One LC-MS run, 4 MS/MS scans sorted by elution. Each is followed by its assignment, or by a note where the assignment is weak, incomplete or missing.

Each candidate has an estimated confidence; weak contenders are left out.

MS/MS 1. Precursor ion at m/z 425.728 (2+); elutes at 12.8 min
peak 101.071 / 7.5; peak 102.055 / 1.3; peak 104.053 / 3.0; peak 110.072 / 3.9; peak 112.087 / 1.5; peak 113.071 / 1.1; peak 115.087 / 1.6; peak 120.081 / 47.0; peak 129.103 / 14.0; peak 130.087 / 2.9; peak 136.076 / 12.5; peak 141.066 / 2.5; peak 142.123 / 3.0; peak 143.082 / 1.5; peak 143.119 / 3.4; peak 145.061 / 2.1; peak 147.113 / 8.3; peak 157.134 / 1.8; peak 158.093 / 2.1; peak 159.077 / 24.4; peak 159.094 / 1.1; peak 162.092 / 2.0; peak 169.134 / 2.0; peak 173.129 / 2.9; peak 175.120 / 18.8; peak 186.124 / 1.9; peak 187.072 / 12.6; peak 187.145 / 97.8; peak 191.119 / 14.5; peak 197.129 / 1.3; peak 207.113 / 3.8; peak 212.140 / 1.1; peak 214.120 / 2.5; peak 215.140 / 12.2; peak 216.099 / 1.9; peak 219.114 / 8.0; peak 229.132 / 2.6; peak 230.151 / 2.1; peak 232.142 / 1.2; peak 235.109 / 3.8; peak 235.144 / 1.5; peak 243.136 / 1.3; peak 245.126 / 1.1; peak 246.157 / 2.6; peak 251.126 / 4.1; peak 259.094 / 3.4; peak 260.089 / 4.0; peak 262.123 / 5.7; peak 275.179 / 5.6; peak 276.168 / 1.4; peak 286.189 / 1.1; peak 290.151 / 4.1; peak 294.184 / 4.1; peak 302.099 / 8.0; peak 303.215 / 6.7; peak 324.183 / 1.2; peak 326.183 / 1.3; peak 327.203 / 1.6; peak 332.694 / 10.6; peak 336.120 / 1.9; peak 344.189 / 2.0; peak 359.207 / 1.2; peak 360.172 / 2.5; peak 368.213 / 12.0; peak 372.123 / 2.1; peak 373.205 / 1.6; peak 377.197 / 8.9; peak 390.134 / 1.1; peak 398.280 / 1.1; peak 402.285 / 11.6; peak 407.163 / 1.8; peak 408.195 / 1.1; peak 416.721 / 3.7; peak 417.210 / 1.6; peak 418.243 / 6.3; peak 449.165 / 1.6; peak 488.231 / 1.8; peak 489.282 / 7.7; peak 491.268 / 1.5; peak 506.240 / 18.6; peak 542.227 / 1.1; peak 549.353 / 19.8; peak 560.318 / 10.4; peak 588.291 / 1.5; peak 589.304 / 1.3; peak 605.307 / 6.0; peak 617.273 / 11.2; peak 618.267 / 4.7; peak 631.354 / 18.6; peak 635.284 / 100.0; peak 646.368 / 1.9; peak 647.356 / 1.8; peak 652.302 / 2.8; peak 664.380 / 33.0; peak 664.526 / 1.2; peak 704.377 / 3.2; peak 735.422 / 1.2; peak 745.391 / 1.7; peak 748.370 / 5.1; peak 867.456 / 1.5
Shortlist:
  DADFVKR: 0.99
What each peak is: 112.087 [immonium R-NH3], 120.081 [immonium F], 158.093 [y_1-NH3], 159.077 [a_2], 175.120 [y_1], 187.072 [b_2], 275.179 [y_4^2], 286.189 [y_2-NH3], 302.099 [b_3], 303.215 [y_2], 324.183 [y_5-NH3^2], 332.694 [y_5^2], 359.207 [y_6-H2O^2], 368.213 [y_6^2], 402.285 [y_3], 416.721 [prec-H2O^2], 417.210 [prec-NH3^2], 449.165 [b_4], 549.353 [y_4], 646.368 [y_5-H2O], 647.356 [y_5-NH3], 664.380 [y_5], 735.422 [y_6]

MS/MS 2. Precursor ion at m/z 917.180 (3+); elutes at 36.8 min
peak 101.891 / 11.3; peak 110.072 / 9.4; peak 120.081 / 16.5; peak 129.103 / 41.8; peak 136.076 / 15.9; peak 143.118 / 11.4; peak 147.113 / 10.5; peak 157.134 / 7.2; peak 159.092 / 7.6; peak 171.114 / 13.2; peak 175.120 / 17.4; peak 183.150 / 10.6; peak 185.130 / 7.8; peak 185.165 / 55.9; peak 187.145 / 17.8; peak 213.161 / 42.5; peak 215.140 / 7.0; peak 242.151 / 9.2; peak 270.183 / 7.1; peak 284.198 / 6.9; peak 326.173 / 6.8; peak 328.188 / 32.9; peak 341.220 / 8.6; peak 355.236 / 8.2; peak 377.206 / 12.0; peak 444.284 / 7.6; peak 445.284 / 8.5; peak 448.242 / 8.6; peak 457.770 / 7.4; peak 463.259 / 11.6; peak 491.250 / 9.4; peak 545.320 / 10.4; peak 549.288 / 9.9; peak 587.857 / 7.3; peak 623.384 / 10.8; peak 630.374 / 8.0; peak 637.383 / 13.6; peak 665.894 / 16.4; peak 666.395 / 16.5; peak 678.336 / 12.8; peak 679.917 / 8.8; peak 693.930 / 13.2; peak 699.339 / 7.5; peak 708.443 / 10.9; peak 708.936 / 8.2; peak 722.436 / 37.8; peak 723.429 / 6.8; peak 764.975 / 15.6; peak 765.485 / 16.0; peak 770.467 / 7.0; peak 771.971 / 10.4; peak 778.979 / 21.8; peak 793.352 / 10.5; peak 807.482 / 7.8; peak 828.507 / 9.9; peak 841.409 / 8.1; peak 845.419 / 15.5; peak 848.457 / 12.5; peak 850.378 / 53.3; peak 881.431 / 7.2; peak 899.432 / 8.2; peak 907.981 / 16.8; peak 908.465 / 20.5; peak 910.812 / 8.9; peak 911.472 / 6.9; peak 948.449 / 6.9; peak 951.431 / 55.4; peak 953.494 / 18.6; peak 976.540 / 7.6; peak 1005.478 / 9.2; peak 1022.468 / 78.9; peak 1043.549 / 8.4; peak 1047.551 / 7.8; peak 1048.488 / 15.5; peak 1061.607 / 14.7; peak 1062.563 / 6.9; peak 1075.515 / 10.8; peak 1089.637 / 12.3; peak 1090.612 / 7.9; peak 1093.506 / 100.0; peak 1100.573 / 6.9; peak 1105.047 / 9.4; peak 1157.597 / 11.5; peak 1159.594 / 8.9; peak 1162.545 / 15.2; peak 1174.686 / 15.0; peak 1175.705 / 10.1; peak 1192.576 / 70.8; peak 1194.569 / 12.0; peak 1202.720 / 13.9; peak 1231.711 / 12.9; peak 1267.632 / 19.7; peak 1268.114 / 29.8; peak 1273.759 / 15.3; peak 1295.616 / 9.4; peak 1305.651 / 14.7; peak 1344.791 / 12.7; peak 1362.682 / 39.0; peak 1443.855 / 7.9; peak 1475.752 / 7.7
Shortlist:
  VLDYKTQKLIAIGIVAATGDETATEK as its M+1 isotope: 0.99
What each peak is: 129.103 [y_1-H2O], 136.076 [immonium Y], 143.118 [internal IG-CO], 147.113 [y_1], 157.134 [internal IA-CO], 171.114 [internal IG], 185.130 [internal IA], 185.165 [a_2], 213.161 [b_2], 242.151 [internal AIG], 270.183 [internal GIV], 284.198 [internal IGI], 328.188 [b_3], 341.220 [internal GIVA], 355.236 [internal IAIG], 377.206 [y_3], 448.242 [y_4], 463.259 [a_4], 491.250 [b_4], 545.320 [b_9^2], 549.288 [y_5], 637.383 [b_11^2], 678.336 [y_6], 693.930 [b_12^2], 722.436 [b_13^2], 770.467 [b_14-NH3^2], 778.979 [b_14^2], 793.352 [y_7], 828.507 [b_15^2], 848.457 [b_7], 850.378 [y_8], 951.431 [y_9], 976.540 [b_8], 1022.468 [y_10], 1089.637 [b_9], 1093.506 [y_11], 1192.576 [y_12], 1202.720 [b_10], 1273.759 [b_11], 1305.651 [y_13], 1362.682 [y_14], 1443.855 [b_13], 1475.752 [y_15]

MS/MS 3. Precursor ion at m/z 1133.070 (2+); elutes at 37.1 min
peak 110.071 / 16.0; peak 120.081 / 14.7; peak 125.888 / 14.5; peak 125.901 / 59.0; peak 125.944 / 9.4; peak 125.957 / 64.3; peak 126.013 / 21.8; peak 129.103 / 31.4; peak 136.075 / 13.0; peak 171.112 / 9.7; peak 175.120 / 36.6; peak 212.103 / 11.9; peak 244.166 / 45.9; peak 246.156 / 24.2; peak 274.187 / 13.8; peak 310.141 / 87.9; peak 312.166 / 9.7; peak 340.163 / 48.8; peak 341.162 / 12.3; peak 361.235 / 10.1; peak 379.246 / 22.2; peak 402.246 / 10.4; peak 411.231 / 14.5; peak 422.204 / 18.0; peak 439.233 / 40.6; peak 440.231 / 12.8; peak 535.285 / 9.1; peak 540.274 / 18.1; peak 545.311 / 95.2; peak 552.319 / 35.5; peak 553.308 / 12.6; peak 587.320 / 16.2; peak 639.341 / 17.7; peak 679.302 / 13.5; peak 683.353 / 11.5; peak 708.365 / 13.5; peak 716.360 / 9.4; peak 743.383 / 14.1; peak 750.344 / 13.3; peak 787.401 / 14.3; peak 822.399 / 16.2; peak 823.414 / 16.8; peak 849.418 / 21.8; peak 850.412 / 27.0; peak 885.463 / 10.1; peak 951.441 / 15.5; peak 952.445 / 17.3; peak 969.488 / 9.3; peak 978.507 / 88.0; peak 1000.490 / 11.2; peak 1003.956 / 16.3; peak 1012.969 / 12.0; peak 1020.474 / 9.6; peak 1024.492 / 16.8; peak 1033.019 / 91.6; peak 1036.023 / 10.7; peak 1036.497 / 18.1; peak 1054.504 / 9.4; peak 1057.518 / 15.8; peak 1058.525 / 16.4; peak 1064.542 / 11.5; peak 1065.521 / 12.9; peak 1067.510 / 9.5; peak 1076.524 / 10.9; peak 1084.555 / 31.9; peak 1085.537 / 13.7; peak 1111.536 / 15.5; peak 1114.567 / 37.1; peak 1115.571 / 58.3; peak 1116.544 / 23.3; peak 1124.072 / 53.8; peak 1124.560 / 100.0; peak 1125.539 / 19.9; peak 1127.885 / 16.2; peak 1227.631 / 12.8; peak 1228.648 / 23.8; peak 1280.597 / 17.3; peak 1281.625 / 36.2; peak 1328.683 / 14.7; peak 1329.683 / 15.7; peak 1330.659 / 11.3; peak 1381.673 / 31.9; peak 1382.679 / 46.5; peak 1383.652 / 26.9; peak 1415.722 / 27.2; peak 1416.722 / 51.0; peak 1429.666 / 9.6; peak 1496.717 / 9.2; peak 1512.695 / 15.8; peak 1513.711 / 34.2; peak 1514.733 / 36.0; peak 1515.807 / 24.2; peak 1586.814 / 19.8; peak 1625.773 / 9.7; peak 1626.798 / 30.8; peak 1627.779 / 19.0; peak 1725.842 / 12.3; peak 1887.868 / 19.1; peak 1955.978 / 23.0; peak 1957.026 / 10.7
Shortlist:
  LSPGGQVLMTSEIEN[Deamidated]YPGFPK: 0.99
What each peak is: 120.081 [immonium F], 129.103 [y_1-H2O], 136.075 [immonium Y], 212.103 [internal PGG], 244.166 [y_2], 340.163 [internal PGGQ], 439.233 [internal PGGQV], 540.274 [b_6], 545.311 [y_5], 552.319 [internal PGGQVL], 639.341 [b_7], 708.365 [y_6], 823.414 [y_7], 952.445 [y_8], 1024.492 [y_19-NH3^2], 1033.019 [y_19^2], 1054.504 [b_11-NH3], 1065.521 [y_9], 1067.510 [y_20-H2O^2], 1076.524 [y_20^2], 1124.072 [prec-H2O^2], 1124.560 [prec-NH3^2], 1281.625 [y_11], 1513.711 [y_13], 1626.798 [y_14], 1725.842 [y_15]

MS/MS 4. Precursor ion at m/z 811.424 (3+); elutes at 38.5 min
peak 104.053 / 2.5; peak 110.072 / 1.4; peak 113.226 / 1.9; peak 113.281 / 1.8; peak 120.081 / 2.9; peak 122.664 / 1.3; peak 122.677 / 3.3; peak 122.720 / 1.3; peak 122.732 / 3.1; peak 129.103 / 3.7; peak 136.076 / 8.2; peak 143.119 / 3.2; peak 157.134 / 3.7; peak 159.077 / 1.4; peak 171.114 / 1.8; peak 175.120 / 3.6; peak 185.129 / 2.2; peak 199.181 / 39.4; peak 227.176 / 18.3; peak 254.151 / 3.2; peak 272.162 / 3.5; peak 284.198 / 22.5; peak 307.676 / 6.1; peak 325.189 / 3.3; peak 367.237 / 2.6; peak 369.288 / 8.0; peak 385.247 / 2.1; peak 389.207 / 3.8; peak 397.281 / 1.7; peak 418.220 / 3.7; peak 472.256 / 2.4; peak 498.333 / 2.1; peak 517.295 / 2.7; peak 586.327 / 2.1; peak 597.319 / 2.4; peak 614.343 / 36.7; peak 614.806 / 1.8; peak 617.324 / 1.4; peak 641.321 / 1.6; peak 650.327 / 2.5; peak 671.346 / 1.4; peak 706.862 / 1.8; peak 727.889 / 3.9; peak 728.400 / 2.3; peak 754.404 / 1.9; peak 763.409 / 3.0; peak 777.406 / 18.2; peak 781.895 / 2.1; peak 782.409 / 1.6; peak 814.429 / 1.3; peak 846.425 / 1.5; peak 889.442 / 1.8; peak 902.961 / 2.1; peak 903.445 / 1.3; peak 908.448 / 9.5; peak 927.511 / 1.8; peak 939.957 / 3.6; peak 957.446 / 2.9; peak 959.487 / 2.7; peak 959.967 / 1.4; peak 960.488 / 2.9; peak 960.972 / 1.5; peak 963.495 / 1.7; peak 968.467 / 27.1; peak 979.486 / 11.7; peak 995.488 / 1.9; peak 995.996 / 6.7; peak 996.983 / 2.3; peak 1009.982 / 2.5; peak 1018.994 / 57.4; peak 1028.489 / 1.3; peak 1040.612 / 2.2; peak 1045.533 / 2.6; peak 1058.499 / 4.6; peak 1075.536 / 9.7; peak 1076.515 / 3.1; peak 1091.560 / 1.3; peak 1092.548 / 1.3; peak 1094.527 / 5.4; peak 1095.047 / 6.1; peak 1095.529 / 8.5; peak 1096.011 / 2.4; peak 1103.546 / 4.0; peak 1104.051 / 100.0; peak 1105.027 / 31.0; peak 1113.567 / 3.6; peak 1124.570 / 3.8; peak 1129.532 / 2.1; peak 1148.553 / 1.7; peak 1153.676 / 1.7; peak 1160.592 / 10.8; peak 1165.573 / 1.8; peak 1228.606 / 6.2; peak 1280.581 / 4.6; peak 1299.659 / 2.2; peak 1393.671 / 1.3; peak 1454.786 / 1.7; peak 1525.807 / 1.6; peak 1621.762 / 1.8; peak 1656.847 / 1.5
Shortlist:
  ALSAVADLEGLYHQGAYSLPEAR as its M+1 isotope: 0.75
What each peak is: 110.072 [immonium H], 136.076 [immonium Y], 157.134 [a_2], 175.120 [y_1], 185.129 [b_2], 254.151 [b_3-H2O], 272.162 [b_3], 325.189 [b_4-H2O], 418.220 [y_7^2], 472.256 [y_4], 614.806 [y_11^2], 889.442 [y_8-NH3], 959.967 [y_17^2], 963.495 [y_9], 995.488 [y_18^2], 995.996 [y_18^2 M+1], 1091.560 [y_10], 1228.606 [y_11]

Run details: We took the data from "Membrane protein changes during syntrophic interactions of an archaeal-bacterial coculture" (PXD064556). The study covers Nitratidesulfovibrio vulgaris str. Hildenborough and Methanococcus maripaludis S2. Sample conditions: material: whole cells; medium: CCMA medium, anaerobic, 37 °C; time: stationary phase. The proteins had been digested by trypsin. Acquired on Orbitrap Exploris 480 with HCD.